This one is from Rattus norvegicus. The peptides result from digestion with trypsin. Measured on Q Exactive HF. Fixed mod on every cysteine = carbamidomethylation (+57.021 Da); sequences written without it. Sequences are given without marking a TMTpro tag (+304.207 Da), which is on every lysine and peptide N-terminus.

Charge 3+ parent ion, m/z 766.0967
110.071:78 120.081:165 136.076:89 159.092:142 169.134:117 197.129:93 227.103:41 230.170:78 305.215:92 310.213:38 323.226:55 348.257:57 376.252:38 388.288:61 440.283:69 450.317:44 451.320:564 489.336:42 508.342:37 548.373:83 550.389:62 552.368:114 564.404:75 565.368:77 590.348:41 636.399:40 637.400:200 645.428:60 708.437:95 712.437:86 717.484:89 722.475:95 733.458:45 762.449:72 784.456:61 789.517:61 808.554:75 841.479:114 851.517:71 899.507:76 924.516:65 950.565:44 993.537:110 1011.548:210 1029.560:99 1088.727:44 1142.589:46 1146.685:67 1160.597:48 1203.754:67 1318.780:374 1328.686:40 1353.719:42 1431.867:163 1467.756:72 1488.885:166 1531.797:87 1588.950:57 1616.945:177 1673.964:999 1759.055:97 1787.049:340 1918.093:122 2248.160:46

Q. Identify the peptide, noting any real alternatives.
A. {"FIFETSMVSVEGLTK": "99%"}

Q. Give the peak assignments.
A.
120.081,immonium F
305.215,tag ion
451.320,y1
552.368,y2
565.368,b2
712.437,b3
722.475,y4
841.479,b4
851.517,y5
924.516,b5-H2O
1011.548,b6-H2O
1029.560,b6
1142.589,b7-H2O
1160.597,b7
1328.686,b9-H2O